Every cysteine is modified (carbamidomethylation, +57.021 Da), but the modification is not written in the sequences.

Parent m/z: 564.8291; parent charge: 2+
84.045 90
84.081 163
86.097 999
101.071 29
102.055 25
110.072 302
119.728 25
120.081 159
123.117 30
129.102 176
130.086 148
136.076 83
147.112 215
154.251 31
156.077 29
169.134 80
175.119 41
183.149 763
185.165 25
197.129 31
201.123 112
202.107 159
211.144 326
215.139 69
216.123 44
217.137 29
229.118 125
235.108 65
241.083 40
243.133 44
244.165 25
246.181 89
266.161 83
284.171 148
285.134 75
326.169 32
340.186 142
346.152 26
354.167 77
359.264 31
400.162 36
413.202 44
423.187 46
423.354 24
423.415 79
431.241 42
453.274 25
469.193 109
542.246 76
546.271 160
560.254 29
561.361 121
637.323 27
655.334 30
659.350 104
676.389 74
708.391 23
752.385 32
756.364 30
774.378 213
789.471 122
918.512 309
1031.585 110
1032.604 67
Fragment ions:
Imm-E-H2O: 84.045
Imm-K-NH3: 84.081
Imm-L/I: 86.097
Imm-E: 102.055
y1-H2O: 129.102
y1-NH3: 130.086
y1: 147.112
a2: 183.149
TL-H2O internal: 197.129
ID-CO internal: 201.123
b2: 211.144
TL internal: 215.139
ID internal: 229.118
LE internal: 243.133
y2: 246.181
b3: 340.186
y3: 359.264
b4: 453.274
y5: 561.361
y6: 676.389
b7-H2O: 752.385
y7: 789.471
y8: 918.512
Proposed peptide: PLEIDTTLVK
Confidence in the match: 99%
PTMs: none
Chemical formula: C51H89N11O17
Theoretical neutral mass: 1127.6438 Da
Bonds covered: 7 of 9
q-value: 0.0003
Residues the ladder does not order: P1-L2

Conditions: The origin of the sample is Drosophila melanogaster. Conditions of this sample: material: flight muscle. Proteolysis was carried out with trypsin. The peptide ions were fragmented by HCD; the mass spectrometer was Q Exactive HF.